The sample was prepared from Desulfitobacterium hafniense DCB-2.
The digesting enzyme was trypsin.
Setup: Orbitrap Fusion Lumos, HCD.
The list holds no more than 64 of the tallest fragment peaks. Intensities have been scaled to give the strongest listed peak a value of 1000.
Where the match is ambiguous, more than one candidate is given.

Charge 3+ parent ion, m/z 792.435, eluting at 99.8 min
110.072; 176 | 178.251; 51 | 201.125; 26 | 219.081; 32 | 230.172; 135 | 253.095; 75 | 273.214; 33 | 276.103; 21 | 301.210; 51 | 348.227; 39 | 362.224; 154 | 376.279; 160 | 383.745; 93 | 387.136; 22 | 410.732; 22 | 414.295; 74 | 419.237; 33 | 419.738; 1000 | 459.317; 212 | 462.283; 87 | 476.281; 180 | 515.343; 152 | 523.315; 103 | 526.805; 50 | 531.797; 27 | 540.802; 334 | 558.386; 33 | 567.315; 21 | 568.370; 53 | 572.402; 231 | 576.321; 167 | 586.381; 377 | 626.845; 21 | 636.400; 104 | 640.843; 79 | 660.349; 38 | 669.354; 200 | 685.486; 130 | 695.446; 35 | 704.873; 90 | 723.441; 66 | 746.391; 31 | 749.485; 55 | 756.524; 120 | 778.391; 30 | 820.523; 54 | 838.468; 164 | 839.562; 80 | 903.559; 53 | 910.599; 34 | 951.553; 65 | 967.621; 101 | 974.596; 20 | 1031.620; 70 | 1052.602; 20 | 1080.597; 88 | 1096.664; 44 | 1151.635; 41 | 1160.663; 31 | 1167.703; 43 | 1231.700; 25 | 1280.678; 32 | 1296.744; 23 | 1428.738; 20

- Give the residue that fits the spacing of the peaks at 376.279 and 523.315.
  gap=147.036; residue=methionine (M) with oxidation; residue mass=147.035

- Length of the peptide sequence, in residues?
  Peptide length = 18 residues.

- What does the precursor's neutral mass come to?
  2374.283 Da, where the mass equals 3 times (m/z − 1.00728).

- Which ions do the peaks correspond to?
  y(1)+ (376.279) | y(2)+ (523.315) | y(3)+ (636.400) | y(4)+ (749.485) | y(5)+ (820.523) | b(1)+ (301.210) | b(2)+ (414.295) | b(3)+ (515.343) | b(4)+ (586.381) | b(5)+ (723.441) | b(5)++ (362.224) | b(6)+ (838.468) | b(6)++ (419.738) | b(7)+ (951.553) | b(7)++ (476.281) | b(8)+ (1080.597) | b(8)++ (540.802) | b(9)+ (1151.635) | b(9)++ (576.321) | b(10)+ (1280.678) | b(10)++ (640.843) | b(11)++ (669.354) | b(12)++ (704.873) | b(13)++ (778.391) | y(2)-CH4SO+ (459.317) | y(3)-CH4SO+ (572.402) | y(4)-CH4SO+ (685.486) | y(5)-CH4SO+ (756.524) | y(6)-CH4SO+ (903.559) | y(7)-CH4SO+ (974.596) | y(8)-CH4SO+ (1031.620) | y(9)-CH4SO+ (1160.663) | y(10)-CH4SO+ (1231.700) | b(4)-H2O+ (568.370) | b(6)-H2O++ (410.732) | b(8)-H2O++ (531.797) | b(9)-H2O++ (567.315) | b(11)-H2O++ (660.349) | a(1)+ (273.214) | a(4)+ (558.386) | a(5)+ (695.446) | a(8)+ (1052.602) | internal AM[+15.9949] (219.081) | internal HD (253.095) | internal GAM[+15.9949] (276.103) | Imm-H (110.072) | tag ion (230.172)

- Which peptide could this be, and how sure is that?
  [+229.1629]-AITAHDLEAEGAM[+15.9949]ALLM[+15.9949]K[+229.1629]
Confidence in the match: confident